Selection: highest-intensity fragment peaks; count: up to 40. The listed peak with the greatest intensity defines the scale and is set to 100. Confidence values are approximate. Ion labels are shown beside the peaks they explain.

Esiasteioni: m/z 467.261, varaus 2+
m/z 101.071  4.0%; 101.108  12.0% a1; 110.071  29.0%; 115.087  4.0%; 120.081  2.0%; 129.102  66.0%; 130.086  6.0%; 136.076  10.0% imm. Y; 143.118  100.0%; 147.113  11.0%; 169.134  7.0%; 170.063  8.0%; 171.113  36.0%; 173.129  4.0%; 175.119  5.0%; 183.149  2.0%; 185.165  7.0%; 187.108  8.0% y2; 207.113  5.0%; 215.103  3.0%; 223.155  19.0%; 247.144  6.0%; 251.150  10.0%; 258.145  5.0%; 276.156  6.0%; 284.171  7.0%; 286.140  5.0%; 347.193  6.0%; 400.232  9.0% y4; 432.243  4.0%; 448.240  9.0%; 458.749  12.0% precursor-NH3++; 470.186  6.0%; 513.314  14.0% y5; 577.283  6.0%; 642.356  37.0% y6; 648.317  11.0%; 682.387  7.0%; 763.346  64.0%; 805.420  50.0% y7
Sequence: KYELGRPA
Est. probability: 0.99
Alternative assignments: none close
Chemical formula: C42H68N12O12
Calculated monoisotopic mass: 932.5080 Da
Bonds covered: 5 of 7
Protein: Small ribosomal subunit protein eS8 (Rps8, P62242)
Protein positions: 26-33
Organism: Mus musculus
Measured neutral mass: 932.507 Da

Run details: Organism(s): Mus musculus. Sample conditions: material: brain. Digest: trypsin. The instrument used was Q Exactive.